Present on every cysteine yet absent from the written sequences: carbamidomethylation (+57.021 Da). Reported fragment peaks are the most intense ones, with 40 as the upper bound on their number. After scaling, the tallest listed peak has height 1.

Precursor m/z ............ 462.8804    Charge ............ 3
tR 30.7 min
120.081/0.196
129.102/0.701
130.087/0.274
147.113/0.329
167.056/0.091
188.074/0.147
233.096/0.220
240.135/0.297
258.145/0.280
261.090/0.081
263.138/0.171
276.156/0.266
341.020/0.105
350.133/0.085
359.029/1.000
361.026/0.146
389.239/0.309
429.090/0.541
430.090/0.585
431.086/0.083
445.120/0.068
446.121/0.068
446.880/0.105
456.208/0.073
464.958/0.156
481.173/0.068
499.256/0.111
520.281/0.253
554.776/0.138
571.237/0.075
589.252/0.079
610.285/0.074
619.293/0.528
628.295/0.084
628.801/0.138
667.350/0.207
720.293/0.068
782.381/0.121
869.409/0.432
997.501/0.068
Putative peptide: MEEKSDFMLEK
Probability: 0.99
Competing matches: nothing close
PTMs: none
Theoretical neutral mass: 1385.6207 Da
Matched intensity: 55%
Bond coverage: 10 of 10
Source protein: Holliday junction recognition protein (HJURP, Q8NCD3)
Precursor neutral mass: 1385.619 Da
Order taken from the database: none
Annotation:
- immonium F, 120.081
- y1-H2O, 129.102
- y1-NH3, 130.087
- y1, 147.113
- a2, 233.096
- y2-H2O, 258.145
- b2, 261.090
- y2, 276.156
- int(SDF), 350.133
- y3, 389.239
- int(SDFM), 481.173
- y8++, 499.256
- y4, 520.281
- y9-H2O++, 554.776
- y10-H2O++, 619.293
- y10++, 628.295
- y5, 667.350
- b6, 720.293
- y6, 782.381
- y7, 869.409
- y8, 997.501

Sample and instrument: The sample was obtained from Homo sapiens. Protein cleavage by trypsin. Fragmentation: HCD.